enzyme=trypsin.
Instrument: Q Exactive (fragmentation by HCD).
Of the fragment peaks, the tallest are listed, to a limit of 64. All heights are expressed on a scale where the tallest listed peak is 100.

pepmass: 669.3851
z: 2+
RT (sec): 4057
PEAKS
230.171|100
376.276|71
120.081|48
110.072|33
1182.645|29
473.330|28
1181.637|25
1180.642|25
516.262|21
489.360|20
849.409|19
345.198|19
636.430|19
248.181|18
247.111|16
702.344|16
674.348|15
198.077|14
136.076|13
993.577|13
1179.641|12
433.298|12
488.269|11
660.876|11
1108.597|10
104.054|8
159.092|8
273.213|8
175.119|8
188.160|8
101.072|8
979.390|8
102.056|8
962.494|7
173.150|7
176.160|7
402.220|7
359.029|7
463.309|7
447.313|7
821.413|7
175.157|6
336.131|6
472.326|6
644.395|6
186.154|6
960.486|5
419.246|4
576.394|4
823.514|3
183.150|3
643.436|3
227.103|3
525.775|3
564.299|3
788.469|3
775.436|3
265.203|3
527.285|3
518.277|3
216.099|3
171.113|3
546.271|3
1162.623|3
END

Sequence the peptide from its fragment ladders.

Precursor m/z 669.3851 at 2+ works out to 1336.756 Da neutral mass.

Start at 19.018 (water plus a proton) and follow the y series from the C-terminus:
y1 376.276: +357.258 = K(+229.16)
y2 489.360: +113.084 = L/I
y3 636.430: +147.070 = F
y? 993.577: +357.147 = residues not identified by this step
Subtracting the last y ion from MH+: 344.19 = D with the terminal +229.16

From the N-terminus, the b series, with one proton (1.007) as its origin:
b1 345.198: +344.191 = D with the terminal +229.16
b2 402.220: +57.022 = G
b3 516.262: +114.042 = N
b4 702.344: +186.082 = W
b5 849.409: +147.065 = F
b6 962.494: +113.085 = L/I
Taking water and the last b ion from MH+ leaves 357.26 = K(+229.16)

matched_peptide = (tmt)-DGNWFLK(tmt); calculated_mass = 1336.755 Da. The mass differences alone cannot distinguish L from I.

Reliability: very strong
Fragment ions: 120.081 [Imm-F]; 159.092 [Imm-W]; 230.171 [intact tag]; 345.198 [b1]; 376.276 [y1]; 402.220 [b2]; 488.269 [a3]; 489.360 [y2]; 516.262 [b3]; 636.430 [y3]; 660.876 [precursor-NH3^2]; 674.348 [a4]; 702.344 [b4]; 821.413 [a5]; 849.409 [b5]; 962.494 [b6]; 993.577 [y6]